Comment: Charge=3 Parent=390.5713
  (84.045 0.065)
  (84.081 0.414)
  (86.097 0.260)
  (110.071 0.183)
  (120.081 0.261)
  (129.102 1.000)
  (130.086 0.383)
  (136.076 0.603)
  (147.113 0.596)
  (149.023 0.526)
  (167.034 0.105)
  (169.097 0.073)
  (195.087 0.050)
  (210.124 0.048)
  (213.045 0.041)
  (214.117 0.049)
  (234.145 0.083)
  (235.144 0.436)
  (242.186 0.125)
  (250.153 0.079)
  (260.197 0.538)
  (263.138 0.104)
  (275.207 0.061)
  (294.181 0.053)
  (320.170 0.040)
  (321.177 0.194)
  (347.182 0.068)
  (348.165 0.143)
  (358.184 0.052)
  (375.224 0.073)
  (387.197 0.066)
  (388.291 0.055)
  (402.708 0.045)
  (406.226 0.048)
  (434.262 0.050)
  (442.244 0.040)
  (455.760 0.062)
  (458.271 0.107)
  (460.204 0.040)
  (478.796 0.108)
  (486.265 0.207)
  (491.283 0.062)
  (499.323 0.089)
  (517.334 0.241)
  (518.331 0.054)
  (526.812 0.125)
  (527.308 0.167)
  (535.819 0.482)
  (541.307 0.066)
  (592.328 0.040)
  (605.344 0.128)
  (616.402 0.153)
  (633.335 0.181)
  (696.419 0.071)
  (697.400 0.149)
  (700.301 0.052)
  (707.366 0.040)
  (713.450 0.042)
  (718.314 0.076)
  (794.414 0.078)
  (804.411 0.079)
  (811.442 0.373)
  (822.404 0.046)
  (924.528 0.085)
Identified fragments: 147.113 [y1] | 260.197 [y2] | 375.224 [y3] | 616.402 [y5] | 713.450 [y6] | 478.796 [y8^2+] | 535.819 [y9^2+] | 214.117 [b2] | 455.760 [b8^2+] | 129.102 [y1-H2O] | 130.086 [y1-NH3] | 242.186 [y2-H2O] | 526.812 [y9-H2O^2+] | 527.308 [y9-NH3^2+] | 358.184 [int. NSR] | 84.081 [imm. K-NH3] | 86.097 [imm. L/I]
Suggested sequence: VNSRPIKDLK
Estimated probability: 99%
Monoisotopic mass: 1168.6928 Da
Precursor mass error: -0.6 ppm
Intensity explained: 44%
Bond coverage: 7 of 9
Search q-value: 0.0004
Taxon: Mus musculus
Order not fixed by the main ion series: S3-R4, I6-K7

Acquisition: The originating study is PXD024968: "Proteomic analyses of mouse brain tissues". This one is from Mus musculus. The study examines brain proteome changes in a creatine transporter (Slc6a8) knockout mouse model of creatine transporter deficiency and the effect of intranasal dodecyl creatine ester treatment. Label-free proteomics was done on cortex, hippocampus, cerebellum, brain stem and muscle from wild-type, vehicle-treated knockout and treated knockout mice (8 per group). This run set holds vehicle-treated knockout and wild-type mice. The peptides result from digestion with trypsin. Measured on Q Exactive HF (HCD).